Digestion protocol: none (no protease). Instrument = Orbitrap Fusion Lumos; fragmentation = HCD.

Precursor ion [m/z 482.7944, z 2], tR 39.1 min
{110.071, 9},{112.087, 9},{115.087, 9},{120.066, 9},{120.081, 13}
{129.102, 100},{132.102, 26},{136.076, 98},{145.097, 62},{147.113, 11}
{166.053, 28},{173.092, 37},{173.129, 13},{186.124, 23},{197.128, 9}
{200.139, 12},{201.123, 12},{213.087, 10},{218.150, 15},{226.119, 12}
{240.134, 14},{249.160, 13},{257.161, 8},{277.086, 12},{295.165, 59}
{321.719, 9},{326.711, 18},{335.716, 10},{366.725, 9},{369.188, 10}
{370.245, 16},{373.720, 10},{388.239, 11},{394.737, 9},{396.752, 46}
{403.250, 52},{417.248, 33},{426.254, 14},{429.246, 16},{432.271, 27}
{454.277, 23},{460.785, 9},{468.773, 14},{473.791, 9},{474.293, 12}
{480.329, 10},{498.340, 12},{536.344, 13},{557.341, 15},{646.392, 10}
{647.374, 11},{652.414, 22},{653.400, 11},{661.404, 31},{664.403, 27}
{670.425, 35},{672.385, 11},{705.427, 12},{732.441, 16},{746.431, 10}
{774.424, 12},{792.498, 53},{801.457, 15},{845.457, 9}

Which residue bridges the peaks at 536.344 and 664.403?
Taking the difference yields 128.059, in agreement with glutamine (Q), residue mass 128.059.

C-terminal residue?
Leucine or isoleucine, written L/I.

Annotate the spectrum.
132.102 y1, 295.165 y2, 536.344 y4, 664.403 y5, 792.498 y6, 396.752 y6^2, 432.271 y7^2, 173.092 b2, 429.246 b4, 557.341 b5, 670.425 b6, 335.716 b6^2, 417.248 b7^2, 647.374 y5-NH3, 388.239 y6-NH3^2, 652.414 b6-H2O, 653.400 b6-NH3, 326.711 b6-H2O^2, 145.097 a2, 473.791 p-H2O^2, 200.139 AK internal, 257.161 KQ internal, 370.245 QKL internal, 498.340 KQKL internal, 136.076 Y immonium

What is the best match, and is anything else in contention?
TAKQKLYL, probability 0.99

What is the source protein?
Complement factor H-related protein 1 (CFHR1, Q03591), residues 283 to 290.